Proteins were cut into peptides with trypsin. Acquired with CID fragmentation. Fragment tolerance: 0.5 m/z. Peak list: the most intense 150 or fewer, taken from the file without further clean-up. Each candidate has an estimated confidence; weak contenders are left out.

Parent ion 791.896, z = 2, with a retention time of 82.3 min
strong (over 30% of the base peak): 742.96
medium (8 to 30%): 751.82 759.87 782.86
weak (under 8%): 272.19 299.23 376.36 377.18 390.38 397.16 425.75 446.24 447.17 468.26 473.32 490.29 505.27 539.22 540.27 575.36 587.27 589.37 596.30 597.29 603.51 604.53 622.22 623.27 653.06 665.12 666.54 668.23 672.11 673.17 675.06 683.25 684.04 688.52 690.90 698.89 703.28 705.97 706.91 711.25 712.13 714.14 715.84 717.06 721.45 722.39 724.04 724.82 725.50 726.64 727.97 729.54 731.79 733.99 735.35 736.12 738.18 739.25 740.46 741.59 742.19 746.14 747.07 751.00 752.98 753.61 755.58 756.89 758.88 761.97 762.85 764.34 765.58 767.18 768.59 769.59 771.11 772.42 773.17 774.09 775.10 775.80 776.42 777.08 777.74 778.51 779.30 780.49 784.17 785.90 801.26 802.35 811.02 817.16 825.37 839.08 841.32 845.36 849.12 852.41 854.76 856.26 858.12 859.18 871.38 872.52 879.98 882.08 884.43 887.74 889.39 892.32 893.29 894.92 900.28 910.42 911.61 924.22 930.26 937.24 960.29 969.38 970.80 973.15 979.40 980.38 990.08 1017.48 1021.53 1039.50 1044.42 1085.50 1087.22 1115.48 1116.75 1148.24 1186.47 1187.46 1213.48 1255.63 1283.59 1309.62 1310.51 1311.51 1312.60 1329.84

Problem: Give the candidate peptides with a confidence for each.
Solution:
1. [TMT6plex]-S[Phospho]FEQVSGAPVPR - 99%

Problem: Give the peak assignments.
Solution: 468.26: y4; 683.25: y7; 742.96: precursor-98^2+; 782.86: precursor-18^2+; 1115.48: b8; 1311.51: b10; 1312.60: b10 M+1

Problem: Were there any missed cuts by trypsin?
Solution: No missed cleavages.